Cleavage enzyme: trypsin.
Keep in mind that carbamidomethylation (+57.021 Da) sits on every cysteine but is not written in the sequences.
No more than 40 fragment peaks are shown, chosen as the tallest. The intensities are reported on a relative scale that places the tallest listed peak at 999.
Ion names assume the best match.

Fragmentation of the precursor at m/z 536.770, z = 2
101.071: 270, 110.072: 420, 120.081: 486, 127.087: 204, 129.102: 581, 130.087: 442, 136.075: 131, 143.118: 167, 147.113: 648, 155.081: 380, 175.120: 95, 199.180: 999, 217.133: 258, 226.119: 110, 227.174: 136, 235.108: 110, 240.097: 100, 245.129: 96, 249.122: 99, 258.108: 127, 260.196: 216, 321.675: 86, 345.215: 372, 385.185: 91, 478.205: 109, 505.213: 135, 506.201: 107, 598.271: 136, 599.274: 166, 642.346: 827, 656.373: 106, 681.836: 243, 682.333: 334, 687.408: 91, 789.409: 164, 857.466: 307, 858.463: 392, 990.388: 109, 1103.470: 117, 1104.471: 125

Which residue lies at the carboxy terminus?
Lysine, written K.

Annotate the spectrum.
ion	m/z
y1	147.113
y3	345.215
y6	642.346
y6^2+	321.675
y7	789.409
b6	599.274
y1-H2O	129.102
y1-NH3	130.087
immonium F	120.081

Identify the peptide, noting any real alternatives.
[+42.0106]-SGPFPAEPTK
Confidence: near certain, 99%
Competing matches: nothing close